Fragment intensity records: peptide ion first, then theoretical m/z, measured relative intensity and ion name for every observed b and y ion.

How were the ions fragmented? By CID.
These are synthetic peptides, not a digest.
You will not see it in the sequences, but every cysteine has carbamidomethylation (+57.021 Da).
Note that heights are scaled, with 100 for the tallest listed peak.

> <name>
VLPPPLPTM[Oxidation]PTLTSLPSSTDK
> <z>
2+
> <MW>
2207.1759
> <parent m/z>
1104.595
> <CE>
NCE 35
m/z	Intensity (%)	Annotation
363.1874	1	y3
407.2653	6	b4
450.2195	2	y4
504.3181	3	b5
537.2515	2	y5
575.3035	1	y11++
617.4021	30	b6
634.3043	100	y6
697.3476	1	y13++
714.4549	1	b7
747.3883	12	y7
815.5026	3	b8
834.4203	16	y8
852.9399	1	y16++
901.4662	99	y17++
935.4680	25	y9
962.5380	23	b9
1048.5521	5	y10
1149.5997	1	y11
1160.6384	2	b11
1246.6525	51	y12
1273.7224	14	b12
1374.7701	7	b13
1393.6879	9	y13
1461.8021	4	b14
1494.7356	3	y14
1574.8862	57	b15
1591.7883	67	y15
1704.8724	4	y16
1758.9711	1	b17
1801.9252	15	y17
1846.0031	3	b18
1898.9779	37	y18
1996.0308	4	y19
//

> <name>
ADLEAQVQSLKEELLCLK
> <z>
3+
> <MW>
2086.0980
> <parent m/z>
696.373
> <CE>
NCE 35
m/z	Intensity (%)	Annotation
260.1969	1	y2
267.1594	1	y4++
300.1554	3	b3
388.2227	1	y6++
420.2275	5	y3
429.1980	6	b4
452.7440	1	y7++
500.2351	4	b5
516.7916	4	y8++
533.3116	7	y4
573.3336	2	y9++
592.3195	1	b11++
616.8496	10	y10++
628.2937	7	b6
646.3956	5	y5
656.8408	2	b12++
680.8788	8	y11++
721.3621	7	b13++
727.3621	4	b7
730.4131	20	y12++
775.4382	2	y6
777.9041	8	b14++
794.4424	14	y13++
829.9609	100	y14++
834.4462	5	b15++
855.4207	4	b8
894.4822	59	y15++
904.4808	5	y7
914.4615	1	b16++
942.4527	2	b9
951.0242	33	y16++
971.0035	2	b17++
1008.5377	4	y17++
1032.5758	1	y8
1055.5367	2	b10
1145.6599	1	y9
1183.6317	1	b11
1232.6919	1	y10
1312.6743	1	b12
1360.7505	1	y11
1441.7169	1	b13
//

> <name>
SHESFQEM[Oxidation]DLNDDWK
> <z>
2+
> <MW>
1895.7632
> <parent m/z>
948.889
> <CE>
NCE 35
m/z	Intensity (%)	Annotation
333.1921	51	y2
354.1408	27	b3
423.1748	4	b7++
441.1729	11	b4
448.2191	17	y3
453.2036	1	y7++
526.7213	1	y8++
554.2060	1	b9++
563.2460	15	y4
588.2413	15	b5
591.2426	1	y9++
610.7480	1	b10++
655.2719	2	y10++
677.2889	32	y5
716.2998	36	b6
725.2830	1	b12++
728.8061	2	y11++
772.3221	2	y12++
782.7964	3	b13++
790.3730	56	y6
836.8434	5	y13++
845.3424	36	b7
875.8361	7	b14++
905.3729	53	y14++
905.4000	53	y7
992.3778	24	b8
1052.4353	32	y8
1107.4048	46	b9
1181.4779	45	y9
1220.4888	37	b10
1309.5365	31	y10
1334.5317	20	b11
1449.5587	34	b12
1456.6050	25	y11
1543.6370	57	y12
1564.5857	100	b13
1672.6796	48	y13
1750.6649	14	b14
1809.7384	1	y14
//

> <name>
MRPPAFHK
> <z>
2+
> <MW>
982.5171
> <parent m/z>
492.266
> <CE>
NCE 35
m/z	Intensity (%)	Annotation
147.1128	9	y1
241.6308	1	b4++
277.1494	1	b5++
284.1717	8	y2
288.1489	50	b2
300.1686	6	y5++
348.6950	1	y6++
385.2016	1	b3
419.2130	100	b7++
426.7456	3	y7++
431.2401	14	y3
482.2544	1	b4
502.2773	3	y4
553.2915	37	b5
599.3300	1	y5
696.3828	82	y6
700.3599	67	b6
837.4188	85	b7
852.4839	1	y7
//